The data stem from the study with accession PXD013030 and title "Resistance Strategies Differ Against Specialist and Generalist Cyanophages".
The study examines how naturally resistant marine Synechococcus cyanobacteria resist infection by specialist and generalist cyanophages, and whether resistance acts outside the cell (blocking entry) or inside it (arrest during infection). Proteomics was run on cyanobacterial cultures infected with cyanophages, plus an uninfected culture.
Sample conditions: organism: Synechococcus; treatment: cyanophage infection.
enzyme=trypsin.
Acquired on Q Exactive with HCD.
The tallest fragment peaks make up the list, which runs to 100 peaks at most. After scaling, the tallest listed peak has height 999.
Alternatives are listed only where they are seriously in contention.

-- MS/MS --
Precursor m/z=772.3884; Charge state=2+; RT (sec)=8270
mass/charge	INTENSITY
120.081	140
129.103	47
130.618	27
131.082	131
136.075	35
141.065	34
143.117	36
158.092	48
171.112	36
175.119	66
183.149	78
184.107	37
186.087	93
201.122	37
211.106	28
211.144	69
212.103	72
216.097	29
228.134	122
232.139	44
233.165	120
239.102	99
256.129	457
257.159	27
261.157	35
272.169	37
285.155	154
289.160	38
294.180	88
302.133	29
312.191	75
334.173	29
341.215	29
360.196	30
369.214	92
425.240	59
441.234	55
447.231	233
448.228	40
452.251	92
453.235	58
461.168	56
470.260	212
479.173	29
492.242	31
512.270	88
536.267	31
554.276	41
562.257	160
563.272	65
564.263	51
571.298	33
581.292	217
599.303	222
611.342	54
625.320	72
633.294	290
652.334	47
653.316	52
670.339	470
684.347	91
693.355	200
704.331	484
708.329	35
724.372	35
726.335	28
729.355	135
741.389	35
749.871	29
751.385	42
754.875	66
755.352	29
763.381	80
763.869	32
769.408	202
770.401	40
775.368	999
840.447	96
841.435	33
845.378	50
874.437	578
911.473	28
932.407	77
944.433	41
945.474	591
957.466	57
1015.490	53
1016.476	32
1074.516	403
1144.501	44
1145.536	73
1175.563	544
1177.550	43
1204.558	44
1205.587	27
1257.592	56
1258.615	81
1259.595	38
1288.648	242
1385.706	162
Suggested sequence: (cam)-TPLTEAVAAADSQGR, moderate
Measured neutral mass: 1542.762 Da
Ion assignments:
y8 775.368
y10 945.474
y9 874.437
y12 1175.563
y7 704.331
b6 670.339
b2 256.129
y11 1074.516
y6 633.294
y13 1288.648
y4 447.231
b5 599.303
b5-H2O 581.292
b4 470.260
b7 769.408
y14++ 693.355
y14 1385.706
y5 562.257
a1 131.082
a2 228.134
b8 840.447
int(QG) 186.087
b4-H2O 452.251
b3 369.214
y14-H2O++ 684.347
int(PLTEA) 512.270
int(PLT-H2O) 294.180
precursor-H2O++ 763.381
int(PL-CO) 183.149
int(PLT) 312.191
int(PL) 211.144
y1 175.119
int(PLTE) 441.234
int(PLTEAV) 611.342
y1-NH3 158.092
b6-H2O 652.334
y2 232.139
int(AV-CO) 143.117
int(AV) 171.112
precursor-NH3++ 763.869
y3 360.196
int(TEA) 302.133
int(SQ) 216.097
a3 341.215